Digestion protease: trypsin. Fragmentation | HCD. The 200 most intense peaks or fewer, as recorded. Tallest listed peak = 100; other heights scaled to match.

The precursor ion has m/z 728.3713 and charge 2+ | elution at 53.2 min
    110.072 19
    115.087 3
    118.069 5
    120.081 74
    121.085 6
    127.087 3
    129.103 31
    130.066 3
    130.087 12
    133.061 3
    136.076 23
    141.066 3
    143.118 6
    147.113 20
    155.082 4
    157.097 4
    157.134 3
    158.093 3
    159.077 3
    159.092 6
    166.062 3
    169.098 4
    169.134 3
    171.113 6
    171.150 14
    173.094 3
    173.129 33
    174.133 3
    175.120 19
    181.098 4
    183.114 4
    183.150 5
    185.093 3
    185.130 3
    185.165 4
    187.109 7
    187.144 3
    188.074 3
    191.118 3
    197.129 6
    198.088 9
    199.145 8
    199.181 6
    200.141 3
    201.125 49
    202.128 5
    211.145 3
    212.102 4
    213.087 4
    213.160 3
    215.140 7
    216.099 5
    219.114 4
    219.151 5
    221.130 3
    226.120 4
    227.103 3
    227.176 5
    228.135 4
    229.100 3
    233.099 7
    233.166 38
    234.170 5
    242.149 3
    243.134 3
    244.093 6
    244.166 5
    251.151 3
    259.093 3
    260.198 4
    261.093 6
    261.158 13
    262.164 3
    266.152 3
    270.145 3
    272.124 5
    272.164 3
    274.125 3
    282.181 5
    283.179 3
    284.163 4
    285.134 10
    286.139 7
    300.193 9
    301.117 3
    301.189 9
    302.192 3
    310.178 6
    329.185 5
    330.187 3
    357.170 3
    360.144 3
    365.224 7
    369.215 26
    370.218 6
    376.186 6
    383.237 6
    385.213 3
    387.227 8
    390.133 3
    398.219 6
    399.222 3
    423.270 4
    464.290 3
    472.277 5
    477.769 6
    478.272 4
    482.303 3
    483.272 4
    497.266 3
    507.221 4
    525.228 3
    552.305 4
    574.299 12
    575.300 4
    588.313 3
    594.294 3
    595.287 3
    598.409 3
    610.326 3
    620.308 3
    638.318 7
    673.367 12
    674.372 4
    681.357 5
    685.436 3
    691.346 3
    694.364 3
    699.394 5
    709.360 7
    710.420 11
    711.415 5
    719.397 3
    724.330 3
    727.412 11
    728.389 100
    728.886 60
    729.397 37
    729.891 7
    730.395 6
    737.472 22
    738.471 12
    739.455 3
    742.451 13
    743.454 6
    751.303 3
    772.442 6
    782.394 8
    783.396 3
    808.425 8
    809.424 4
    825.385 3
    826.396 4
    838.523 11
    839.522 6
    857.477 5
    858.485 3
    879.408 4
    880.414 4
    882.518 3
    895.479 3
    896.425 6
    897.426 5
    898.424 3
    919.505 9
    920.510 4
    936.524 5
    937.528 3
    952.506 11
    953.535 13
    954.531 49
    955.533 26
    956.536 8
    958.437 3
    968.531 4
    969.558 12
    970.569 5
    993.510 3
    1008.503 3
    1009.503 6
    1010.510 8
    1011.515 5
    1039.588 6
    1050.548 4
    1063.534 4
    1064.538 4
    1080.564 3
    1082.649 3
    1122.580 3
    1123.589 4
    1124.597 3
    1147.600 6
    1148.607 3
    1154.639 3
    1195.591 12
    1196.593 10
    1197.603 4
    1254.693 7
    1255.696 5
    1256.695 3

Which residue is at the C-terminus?
Lysine, symbol K.

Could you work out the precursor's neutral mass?
A neutral mass of 1454.728 Da follows from (m/z − 1.00728) × 2.

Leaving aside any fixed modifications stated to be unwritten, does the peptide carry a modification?
No, there is none to report.

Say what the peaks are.
147.113 y1, 310.178 y2, 423.270 y3, 552.305 y4, 681.357 y5, 782.394 y6, 895.479 y7, 952.506 y8, 1080.564 y9, 1195.591 y10, 261.158 b2, 376.186 b3, 129.103 y1-H2O, 130.087 y1-NH3, 1063.534 y9-NH3, 233.166 a2, 272.164 int(GLT), 301.117 int(DQG), 360.144 int(TEE), 120.081 immonium F, 136.076 immonium Y, 121.085 immonium F isotope, 234.170 a2 isotope, 262.164 b2 isotope, 783.396 y6 isotope, 1064.538 y9-NH3 isotope, 1196.593 y10 isotope, 1197.603 y10 2nd isotope

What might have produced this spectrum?
FIDQGLTEELYK - 99%

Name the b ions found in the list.
b2 and b3.